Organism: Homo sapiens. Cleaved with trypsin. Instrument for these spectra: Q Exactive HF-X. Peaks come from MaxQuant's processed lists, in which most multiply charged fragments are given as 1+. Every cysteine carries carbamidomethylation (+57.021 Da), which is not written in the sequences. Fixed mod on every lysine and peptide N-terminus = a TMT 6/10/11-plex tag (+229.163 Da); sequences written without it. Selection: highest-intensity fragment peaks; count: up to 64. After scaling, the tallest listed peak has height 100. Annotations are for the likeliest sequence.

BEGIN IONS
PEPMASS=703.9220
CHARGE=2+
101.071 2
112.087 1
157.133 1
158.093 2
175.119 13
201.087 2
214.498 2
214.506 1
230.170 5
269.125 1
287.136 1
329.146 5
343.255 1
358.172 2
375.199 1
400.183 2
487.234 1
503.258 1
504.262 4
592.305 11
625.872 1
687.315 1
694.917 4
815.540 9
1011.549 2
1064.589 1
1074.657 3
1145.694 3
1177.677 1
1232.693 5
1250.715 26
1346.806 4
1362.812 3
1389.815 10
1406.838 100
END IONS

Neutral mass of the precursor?
In daltons, 1405.829, from (m/z − 1.00728) × 2.

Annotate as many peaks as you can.
mz,ion
175.119,y1+
592.305,y6+
1064.589,y8+
343.255,b1+
815.540,b3+
1074.657,b6+
1145.694,b7+
158.093,y1-NH3+
694.917,precursor-H2O++
1406.838,precursor+
112.087,Imm-R-NH3
230.170,intact tag

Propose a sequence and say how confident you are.
IKDSTAASR
Match confidence: confident

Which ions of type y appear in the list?
y1, y6 and y8.

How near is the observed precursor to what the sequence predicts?
With a calculated m/z of 703.9220, the error comes to 0.0 ppm.

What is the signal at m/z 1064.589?
At m/z 1064.589: y8+, corresponding to the last 8 residues (KDSTAASR), charge 1+.